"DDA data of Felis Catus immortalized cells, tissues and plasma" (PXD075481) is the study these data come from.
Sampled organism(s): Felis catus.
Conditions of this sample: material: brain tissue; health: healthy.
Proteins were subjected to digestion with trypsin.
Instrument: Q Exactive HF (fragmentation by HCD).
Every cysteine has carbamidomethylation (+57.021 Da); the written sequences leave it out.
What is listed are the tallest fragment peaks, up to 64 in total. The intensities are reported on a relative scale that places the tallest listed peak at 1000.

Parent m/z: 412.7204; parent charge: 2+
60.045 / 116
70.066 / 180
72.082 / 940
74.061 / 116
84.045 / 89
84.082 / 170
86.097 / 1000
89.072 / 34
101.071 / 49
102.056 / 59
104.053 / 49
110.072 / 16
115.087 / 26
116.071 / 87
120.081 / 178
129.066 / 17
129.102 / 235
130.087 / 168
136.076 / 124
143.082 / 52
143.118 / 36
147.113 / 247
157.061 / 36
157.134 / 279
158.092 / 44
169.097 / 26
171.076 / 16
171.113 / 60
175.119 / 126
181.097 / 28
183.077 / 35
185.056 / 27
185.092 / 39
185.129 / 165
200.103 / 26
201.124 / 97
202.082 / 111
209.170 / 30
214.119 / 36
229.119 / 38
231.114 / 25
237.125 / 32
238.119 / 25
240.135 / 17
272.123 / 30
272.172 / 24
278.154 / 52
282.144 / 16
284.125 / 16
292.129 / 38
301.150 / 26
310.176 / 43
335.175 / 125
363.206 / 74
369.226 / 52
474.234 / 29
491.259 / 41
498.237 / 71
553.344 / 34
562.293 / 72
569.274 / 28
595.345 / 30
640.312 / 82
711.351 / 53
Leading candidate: LAAAYGMK (confidence 0.99)
Modified residues: none
Elemental formula: C37H61N9O10S
Monoisotopic mass: 823.4262 Da
Share of listed intensity explained: 47%
Cleavages seen: 7 of 7
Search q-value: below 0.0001
Order not shown by the fragments: none
Identified fragments: 86.097 (L/I immonium); 157.134 (a2); 147.113 (y1); 129.102 (y1-H2O); 84.082 (K-NH3 immonium); 130.087 (y1-NH3); 185.129 (b2); 335.175 (y3); 136.076 (Y immonium); 640.312 (y6); 498.237 (y4); 711.351 (y7); 278.154 (y2); 104.053 (M immonium); 292.129 (int. AYG); 214.119 (int. AAA); 569.274 (y5)